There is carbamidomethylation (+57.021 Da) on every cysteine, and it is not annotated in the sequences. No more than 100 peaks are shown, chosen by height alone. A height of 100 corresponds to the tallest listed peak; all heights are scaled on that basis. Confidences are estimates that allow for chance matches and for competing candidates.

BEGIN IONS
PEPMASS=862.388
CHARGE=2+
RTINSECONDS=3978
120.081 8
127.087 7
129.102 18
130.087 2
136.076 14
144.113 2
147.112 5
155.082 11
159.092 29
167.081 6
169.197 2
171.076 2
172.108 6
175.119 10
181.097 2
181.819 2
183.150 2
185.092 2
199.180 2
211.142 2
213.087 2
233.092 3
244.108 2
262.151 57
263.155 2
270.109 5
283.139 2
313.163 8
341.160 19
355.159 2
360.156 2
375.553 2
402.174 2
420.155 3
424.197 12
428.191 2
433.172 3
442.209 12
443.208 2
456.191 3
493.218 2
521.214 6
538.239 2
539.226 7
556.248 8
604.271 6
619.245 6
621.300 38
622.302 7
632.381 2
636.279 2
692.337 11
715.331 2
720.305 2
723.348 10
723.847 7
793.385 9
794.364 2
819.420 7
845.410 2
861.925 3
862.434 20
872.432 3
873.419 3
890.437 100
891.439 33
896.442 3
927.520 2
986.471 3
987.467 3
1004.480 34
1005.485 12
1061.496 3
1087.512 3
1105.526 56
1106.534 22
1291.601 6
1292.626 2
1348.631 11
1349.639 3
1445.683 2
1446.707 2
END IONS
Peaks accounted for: 120.08 [immonium F] | 127.09 [int PG-CO] | 136.08 [immonium Y] | 155.08 [int PG] | 159.09 [immonium W] | 175.12 [y1] | 185.09 [int DP-CO] | 213.09 [int DP] | 244.11 [int GW] | 262.15 [y2] | 263.16 [y2 iso1] | 270.11 [int DPG] | 341.16 [int PGW] | 360.16 [int PFD] | 433.17 [b4] | 442.21 [int PGWT] | 443.21 [int PGWT iso1] | 456.19 [int DPGW] | 556.25 [int PGWTN] | 604.27 [y5-NH3] | 619.25 [b5] | 621.30 [y5] | 622.30 [y5 iso1] | 692.34 [y6] | 720.31 [b6] | 723.35 [y13²⁺] | 723.85 [y13²⁺ iso1] | 793.39 [y7] | 872.43 [y8-H2O] | 873.42 [y8-NH3] | 890.44 [y8] | 891.44 [y8 iso1] | 986.47 [y9-H2O] | 1004.48 [y9] | 1005.49 [y9 iso1] | 1087.51 [y10-H2O] | 1105.53 [y10] | 1106.53 [y10 iso1] | 1291.60 [y11] | 1348.63 [y12] | 1349.64 [y12 iso1] | 1445.68 [y13]
Plausible peptides:
1. YDPGWTNPTAPFDSR 99%
Modifications: none | Molecular formula: C78H106N20O25 | Backbone bonds with an ion: 11 of 14 | Source protein: Uncharacterized protein (DPMN_060103, A0A9D4HFJ8) | Species: Dreissena polymorpha | Order taken from the database: Y1-D2, P11-D13

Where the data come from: The sample under study is from Dreissena polymorpha. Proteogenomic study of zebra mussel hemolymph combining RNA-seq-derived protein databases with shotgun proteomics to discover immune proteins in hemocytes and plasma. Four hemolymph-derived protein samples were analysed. Protein cleavage by trypsin. The instrument used was Q Exactive.